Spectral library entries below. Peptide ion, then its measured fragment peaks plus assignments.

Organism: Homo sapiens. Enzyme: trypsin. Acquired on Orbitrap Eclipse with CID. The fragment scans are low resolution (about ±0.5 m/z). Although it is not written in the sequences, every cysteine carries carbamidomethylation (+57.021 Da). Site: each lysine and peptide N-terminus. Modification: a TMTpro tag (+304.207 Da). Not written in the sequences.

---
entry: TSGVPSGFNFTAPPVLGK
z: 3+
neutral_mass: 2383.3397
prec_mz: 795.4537
peaks:
  1472.7: 4
  1471.7: 16  # b12 isotope
  1470.8: 44  # b12
  1469.8: 3
  1086.7: 4  # y8
  985.6: 4  # y7
  968.6: 5  # y7-NH3
  967.7: 4
  953.2: 3
  939.1: 27  # b16++
  915.6: 18  # y6 isotope
  914.6: 73  # y6
  913.6: 7
  912.1: 7
  909.7: 4
  882.7: 7  # b15++
  868.6: 5  # y14++
  853.5: 4
  845.8: 5
  822.4: 7
  818.5: 4
  817.6: 5  # y5
  804.4: 6
  778.5: 6
  777.5: 6
  776.7: 4
  774.7: 5
  774.0: 7
  770.2: 5
  768.7: 7
  767.5: 16  # y12-H2O++
  766.5: 6
  765.1: 3
  763.1: 5
  762.0: 5
  760.4: 4
  759.7: 4
  755.8: 4
  752.7: 3
  751.4: 4
  737.1: 7
  736.0: 16  # b12++
  732.4: 5
  727.9: 6
  727.1: 94  # b12-H2O++
  726.3: 6
  718.5: 4
  700.5: 7  # b11++
  691.5: 9  # b11-H2O++
  684.5: 4
  664.4: 34
  650.4: 8
  649.6: 34
  622.5: 4  # y3 isotope
  621.4: 14  # y3
  551.4: 4
  509.3: 4  # y2 isotope
  508.4: 22  # y2
  493.4: 4
  457.9: 100  # y6++
  451.3: 8  # y1
  407.3: 6
  404.3: 4
  323.2: 4
Confidence: 99%

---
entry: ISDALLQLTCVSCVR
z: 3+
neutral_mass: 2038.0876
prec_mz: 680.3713
peaks:
  1158.8: 7  # b8
  1122.6: 7  # y9
  1045.6: 12  # b7
  994.5: 15  # y8
  976.5: 8  # y8-H2O
  934.1: 7
  933.2: 28  # b14++
  918.7: 10  # b6 isotope
  917.6: 17  # b6
  906.7: 7
  888.6: 10
  887.8: 65
  883.5: 11
  882.4: 23  # y7 isotope
  881.4: 44  # y7
  874.7: 22  # b13-H2O++
  829.1: 11
  811.2: 7
  805.5: 12
  804.5: 59
  803.7: 100  # b12++
  802.7: 7  # y14-H2O++
  795.6: 9
  794.7: 21  # b12-H2O++
  786.7: 57
  781.4: 14  # y6 isotope
  780.4: 35  # y6
  773.2: 13
  761.0: 9
  760.2: 60  # b11++
  739.1: 10
  715.5: 13
  714.6: 100
  706.3: 8
  701.7: 30  # b10-H2O++ or y12-H2O++
  691.4: 8  # b4
  669.0: 11
  665.4: 7
  662.3: 7
  656.5: 12
  655.7: 17
  630.6: 77  # b9++
  623.9: 7
  621.6: 26  # b9-H2O++
  620.4: 22  # y5 or b3
  618.5: 7  # y10++
  580.8: 8
  580.0: 79  # b8++
  565.4: 7
  564.2: 13
  561.9: 11  # y9++
  552.9: 8  # y9-H2O++
  523.9: 10
  523.3: 19  # b7++
  522.3: 17  # y4 isotope
  521.2: 63  # y4
  497.9: 6  # y8++
  488.9: 8  # y8-H2O++
  459.4: 50  # b6++
  451.3: 34
  435.2: 13  # y3 isotope
  434.2: 61  # y3
  402.8: 12
  274.2: 9  # y2
Confidence: 99%

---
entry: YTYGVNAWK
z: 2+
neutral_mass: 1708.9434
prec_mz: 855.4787
peaks:
  1556.8: 57
  1555.8: 80
  1554.9: 84
  1553.8: 51
  1552.8: 46
  1551.8: 43
  1550.9: 67
  1549.8: 58
  1548.8: 22
  1481.8: 30
  1260.7: 31  # b8 isotope
  1259.6: 36  # b8
  1243.6: 49  # y8 isotope
  1242.7: 51  # y8
  1205.7: 26
  1204.8: 17
  1202.8: 18
  1142.6: 26  # y7 isotope
  1141.6: 29  # y7
  1074.6: 43  # b7 isotope
  1073.6: 59  # b7
  1018.5: 21
  1003.6: 24
  1002.5: 29  # b6
  979.5: 31  # y6 isotope
  978.5: 52  # y6
  977.9: 15
  889.4: 24  # b5 isotope
  888.5: 54  # b5
  847.5: 22
  846.7: 53  # precursor-H2O++
  839.7: 21
  838.5: 57
  837.6: 56
  834.1: 37
  833.1: 21
  829.5: 15
  828.7: 21
  827.5: 23
  824.5: 44
  823.7: 100
  822.4: 68  # y4
  821.5: 25
  820.2: 35
  815.6: 16
  811.2: 15
  805.4: 16  # y4-NH3
  802.1: 18
  799.1: 15
  790.6: 21
  789.5: 28  # b4
  769.8: 16
  746.6: 16
  733.4: 21  # b3 isotope
  732.4: 35  # b3
  714.4: 20  # b3-H2O
  708.5: 28  # y3
  703.6: 18
  638.4: 31  # y2 isotope
  637.4: 64  # y2
  569.3: 32  # b2
  468.2: 39  # b1
  452.3: 15  # y1 isotope
  451.3: 72  # y1
Confidence: 99%

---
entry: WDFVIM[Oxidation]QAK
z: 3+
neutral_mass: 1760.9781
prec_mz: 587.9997
peaks:
  1112.5: 4  # b6
  1020.7: 4
  1019.7: 4
  1018.6: 3
  1017.6: 5
  1014.6: 4
  966.6: 8  # b5 isotope
  965.6: 24  # b5
  853.5: 8  # b4 isotope
  852.5: 24  # b4
  797.5: 7  # y4
  781.4: 4
  780.7: 4
  753.4: 4  # b3
  752.2: 3
  726.3: 3
  695.5: 6
  677.0: 4
  657.4: 6
  656.5: 100  # b8++
  655.7: 6
  651.5: 3  # y3 isotope
  650.4: 13  # y3
  647.2: 3
  641.6: 3
  633.5: 5
  632.7: 10
  620.9: 20  # b7++
  578.7: 5
  576.2: 5
  574.0: 6
  571.3: 4
  570.2: 7
  566.7: 8
  565.6: 7
  564.5: 4
  560.4: 6
  558.1: 4
  556.9: 32  # b6++
  553.0: 3
  552.0: 3
  550.4: 3
  534.6: 7
  531.3: 12
  523.5: 4  # y2 isotope
  522.4: 23  # y2
  517.4: 3
  513.4: 3
  490.9: 10
  483.3: 12  # b5++
  479.4: 5
  475.3: 4
  455.8: 24  # y5++
  452.3: 8  # y1 isotope
  451.3: 58  # y1
  450.4: 4
  447.4: 5
  426.5: 3
  399.2: 28  # y4++
  390.5: 6
  389.2: 5
  348.2: 3
  316.8: 3
  276.1: 3
Confidence: 99%

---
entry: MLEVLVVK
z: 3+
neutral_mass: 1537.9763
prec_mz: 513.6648
peaks:
  990.6: 2
  989.6: 6  # b6
  891.5: 2  # b5 isotope
  890.5: 8  # b5
  861.5: 3  # y5
  680.6: 1
  679.5: 14  # b3 isotope
  678.5: 61  # b3
  677.5: 4
  650.4: 3  # a3
  649.5: 1
  565.4: 3
  551.4: 8  # y2 isotope
  550.4: 46  # y2
  549.3: 3  # b2
  545.4: 20
  544.8: 49  # b7++
  535.9: 3  # b7-H2O++
  504.6: 3
  496.4: 4
  495.4: 100  # b6++
  487.8: 2
  485.4: 1
  481.4: 14
  480.6: 2
  477.8: 1
  470.8: 1
  470.0: 2
  452.3: 7  # y1 isotope
  451.3: 58  # y1
  450.4: 4
  446.4: 2
  445.7: 6  # b5++
  432.7: 1
  431.4: 94  # y5++
  422.8: 2
  422.1: 4
  411.2: 2
  388.4: 2
  365.2: 2
  339.8: 2
  325.1: 3  # y3++
  312.2: 6
  284.2: 2
  275.6: 3
  213.1: 2
Confidence: 95%